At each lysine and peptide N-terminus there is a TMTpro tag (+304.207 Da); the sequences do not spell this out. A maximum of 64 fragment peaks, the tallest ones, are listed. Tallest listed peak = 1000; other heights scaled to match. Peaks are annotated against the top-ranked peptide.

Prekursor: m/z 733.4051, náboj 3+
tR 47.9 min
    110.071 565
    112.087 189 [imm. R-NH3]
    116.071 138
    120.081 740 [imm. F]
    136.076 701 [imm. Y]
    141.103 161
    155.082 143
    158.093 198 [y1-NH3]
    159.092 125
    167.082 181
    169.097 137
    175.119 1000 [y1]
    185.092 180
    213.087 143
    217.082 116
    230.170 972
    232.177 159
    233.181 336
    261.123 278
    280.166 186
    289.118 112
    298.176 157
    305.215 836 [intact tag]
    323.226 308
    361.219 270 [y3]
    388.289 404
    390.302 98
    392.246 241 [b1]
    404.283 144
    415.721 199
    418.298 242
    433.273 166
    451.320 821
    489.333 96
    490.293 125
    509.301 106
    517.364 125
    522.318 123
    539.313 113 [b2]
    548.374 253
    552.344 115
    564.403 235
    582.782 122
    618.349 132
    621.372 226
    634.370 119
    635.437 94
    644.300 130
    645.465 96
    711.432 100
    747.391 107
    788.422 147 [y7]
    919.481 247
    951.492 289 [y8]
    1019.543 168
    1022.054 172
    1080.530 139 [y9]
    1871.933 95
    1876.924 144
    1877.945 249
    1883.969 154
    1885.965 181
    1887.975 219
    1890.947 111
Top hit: SFFKEYGQIESVR
Certainty: 99%
Close rivals: nothing close
Precursor error: -4.3 ppm; Backbone bonds with an ion: 7 of 12; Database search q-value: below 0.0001; Protein match: RNA-binding protein 34 (RBM34, P42696); Residues: 203-215; Protein's organism: Homo sapiens; Measured neutral mass: 2197.193 Da

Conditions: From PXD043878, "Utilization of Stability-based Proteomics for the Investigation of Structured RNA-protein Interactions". Sample: Homo sapiens. Experimental condition: strain: LNCaP; material: nuclear lysate. Protease: trypsin. Fragmentation: HCD; instrument: Orbitrap Exploris 480.